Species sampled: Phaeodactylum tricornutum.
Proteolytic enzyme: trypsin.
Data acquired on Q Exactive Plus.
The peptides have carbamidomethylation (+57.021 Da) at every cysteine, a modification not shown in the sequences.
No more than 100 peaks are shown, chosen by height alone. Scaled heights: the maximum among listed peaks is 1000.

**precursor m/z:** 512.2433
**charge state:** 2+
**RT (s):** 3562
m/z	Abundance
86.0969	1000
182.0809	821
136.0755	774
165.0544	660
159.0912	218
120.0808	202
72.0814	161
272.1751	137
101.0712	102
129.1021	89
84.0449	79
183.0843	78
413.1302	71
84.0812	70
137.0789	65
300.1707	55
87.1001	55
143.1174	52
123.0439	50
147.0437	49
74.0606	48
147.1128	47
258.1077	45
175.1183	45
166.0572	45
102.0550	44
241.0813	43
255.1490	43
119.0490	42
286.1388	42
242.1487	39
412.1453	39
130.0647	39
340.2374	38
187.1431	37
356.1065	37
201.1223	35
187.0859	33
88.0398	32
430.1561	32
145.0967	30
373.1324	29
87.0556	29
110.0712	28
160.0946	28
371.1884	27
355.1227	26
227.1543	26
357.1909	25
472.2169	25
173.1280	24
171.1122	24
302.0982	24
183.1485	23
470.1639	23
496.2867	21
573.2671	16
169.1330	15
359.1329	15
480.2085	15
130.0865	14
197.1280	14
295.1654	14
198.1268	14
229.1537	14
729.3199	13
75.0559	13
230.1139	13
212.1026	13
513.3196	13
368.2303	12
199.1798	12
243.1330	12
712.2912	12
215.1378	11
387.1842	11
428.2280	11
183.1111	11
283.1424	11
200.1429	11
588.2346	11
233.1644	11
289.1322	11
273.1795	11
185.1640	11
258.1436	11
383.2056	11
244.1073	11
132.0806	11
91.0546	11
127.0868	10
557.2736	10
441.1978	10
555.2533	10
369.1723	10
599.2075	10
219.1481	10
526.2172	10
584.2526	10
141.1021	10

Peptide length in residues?
The peptide is 8 residues long.

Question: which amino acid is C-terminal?
Tyrosine (Y)

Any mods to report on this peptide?
No, none.

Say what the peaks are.
86.10 (L/I immonium); 182.08 (y1+); 136.08 (Y immonium); 159.09 (W immonium); 272.18 (a2+); 101.07 (Q immonium); 84.04 (E-H2O immonium); 183.08 (y1+ M+1); 137.08 (Y immonium M+1); 300.17 (b2+); 87.10 (L/I immonium M+1); 143.12 (int GL-CO); 258.11 (int QE); 102.06 (E immonium); 286.14 (int DGL); 242.15 (int IQ); 88.04 (D immonium); 430.16 (int QEDG); 373.13 (int QED); 160.09 (W immonium M+1); 355.12 (int QED-H2O); 171.11 (int GL); 302.10 (int EDG); 295.17 (y2+); 729.32 (b6+); 230.11 (int QE-CO); 712.29 (b6-NH3+); 428.23 (b3+); 273.18 (a2+ M+1); 557.27 (b4+)

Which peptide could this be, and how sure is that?
WIQEDGLY - secure, 98%

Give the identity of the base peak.
The signal at m/z 86.0969 corresponds to L/I immonium, namely the immonium ion of leucine or isoleucine.

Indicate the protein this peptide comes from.
Delta-aminolevulinic acid dehydratase (PTTT1_LOCUS27502, A0A8J9TEJ3), residues 153 to 160.

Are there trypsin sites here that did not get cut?
Missed cleavages: none.

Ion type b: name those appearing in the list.
b2, b3, b4 and b6.